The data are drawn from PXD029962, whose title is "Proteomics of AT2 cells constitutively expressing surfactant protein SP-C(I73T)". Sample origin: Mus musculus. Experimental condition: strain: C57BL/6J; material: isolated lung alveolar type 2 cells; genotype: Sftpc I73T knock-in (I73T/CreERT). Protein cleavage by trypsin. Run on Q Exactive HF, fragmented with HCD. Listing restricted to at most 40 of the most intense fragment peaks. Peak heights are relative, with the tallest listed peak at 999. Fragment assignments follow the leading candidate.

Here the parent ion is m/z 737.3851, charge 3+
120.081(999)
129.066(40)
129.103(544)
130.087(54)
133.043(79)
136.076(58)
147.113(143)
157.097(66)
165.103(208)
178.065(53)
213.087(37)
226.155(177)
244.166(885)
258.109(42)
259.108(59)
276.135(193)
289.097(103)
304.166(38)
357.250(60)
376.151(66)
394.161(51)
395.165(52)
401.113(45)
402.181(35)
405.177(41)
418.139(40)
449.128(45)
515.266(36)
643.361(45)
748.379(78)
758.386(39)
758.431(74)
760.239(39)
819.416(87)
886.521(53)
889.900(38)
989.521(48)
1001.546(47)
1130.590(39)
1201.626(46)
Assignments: 129.066: b2, 133.043: Imm-C(cam), 258.109: b3, 748.379: y6, 819.416: y7, 989.521: y9
Peptide call: AGESVLVHGASGGVGLATC(+57.02)QIAR (0.60)